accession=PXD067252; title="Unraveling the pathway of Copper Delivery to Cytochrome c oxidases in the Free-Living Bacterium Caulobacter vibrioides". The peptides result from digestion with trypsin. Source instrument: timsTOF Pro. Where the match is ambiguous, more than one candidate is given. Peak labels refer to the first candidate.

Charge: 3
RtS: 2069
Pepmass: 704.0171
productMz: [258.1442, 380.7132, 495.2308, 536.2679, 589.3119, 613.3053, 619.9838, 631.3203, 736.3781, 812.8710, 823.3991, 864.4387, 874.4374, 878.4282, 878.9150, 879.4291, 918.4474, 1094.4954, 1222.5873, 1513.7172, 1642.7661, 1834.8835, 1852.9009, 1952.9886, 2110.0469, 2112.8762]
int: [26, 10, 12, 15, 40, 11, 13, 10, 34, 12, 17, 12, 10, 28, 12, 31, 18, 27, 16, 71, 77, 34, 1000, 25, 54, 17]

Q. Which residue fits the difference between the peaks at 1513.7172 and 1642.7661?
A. The gap equals 129.0489 and corresponds to glutamate (E), which has a residue mass of 129.0426.

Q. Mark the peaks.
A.
* 258.1442 = b3
* 589.3119 = y4
* 631.3203 = PIEGPH internal
* 736.3781 = y5
* 864.4387 = y6
* 878.4282 = y14^2
* 918.4474 = y15-NH3^2
* 1094.4954 = y8
* 1222.5873 = y9
* 1513.7172 = y12
* 1642.7661 = y13
* 1834.8835 = y15-H2O
* 1852.9009 = y15
* 2110.0469 = p

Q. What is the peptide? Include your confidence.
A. TGVPIEGPHKDDQFWIDR, probability 99%

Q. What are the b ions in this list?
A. b3.

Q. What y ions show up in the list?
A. y4, y5, y6, y8, y9, y12, y13, y14 and y15.

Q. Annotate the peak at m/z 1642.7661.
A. The peak at m/z 1642.7661 is the ion y13, which here means the last 13 residues (EGPHKDDQFWIDR), charge 1+.

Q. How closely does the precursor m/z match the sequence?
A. The theoretical value, m/z 704.0166, yields a relative error of +0.7 ppm.